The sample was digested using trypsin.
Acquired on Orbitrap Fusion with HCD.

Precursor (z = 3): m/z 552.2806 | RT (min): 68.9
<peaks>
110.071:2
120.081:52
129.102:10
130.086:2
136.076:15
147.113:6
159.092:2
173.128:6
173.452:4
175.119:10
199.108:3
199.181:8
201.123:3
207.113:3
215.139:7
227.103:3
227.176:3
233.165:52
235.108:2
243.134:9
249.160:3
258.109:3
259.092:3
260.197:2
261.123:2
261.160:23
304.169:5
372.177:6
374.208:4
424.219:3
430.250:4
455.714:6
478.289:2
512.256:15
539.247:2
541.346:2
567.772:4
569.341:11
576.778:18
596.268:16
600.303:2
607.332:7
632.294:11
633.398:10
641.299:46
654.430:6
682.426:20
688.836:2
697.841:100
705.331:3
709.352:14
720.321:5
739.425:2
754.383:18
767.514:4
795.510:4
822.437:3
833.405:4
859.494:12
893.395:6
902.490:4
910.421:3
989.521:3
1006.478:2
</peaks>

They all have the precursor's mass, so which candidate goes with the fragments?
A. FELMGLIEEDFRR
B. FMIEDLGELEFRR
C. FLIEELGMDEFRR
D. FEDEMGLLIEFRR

Final answer: C, FLIEELGMDEFRR.

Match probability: 99%
Peak identities: F immonium 120.081, y1 175.119, int(LI-CO) 199.181, int(IE-CO) 215.139, int(LI) 227.176, a2 233.165, int(IE) 243.134, int(EE) 259.092, b2 261.160, y4++ 304.169, int(IEE) 372.177, y7++ 455.714, y3 478.289, y8++ 512.256, y9-H2O++ 567.772, y9++ 576.778, y4 607.332, y10-H2O++ 632.294, y10++ 641.299, y11-H2O++ 688.836, y11++ 697.841, y5-NH3 705.331, y12++ 754.383, y7-NH3 893.395, y7 910.421, y8-NH3 1006.478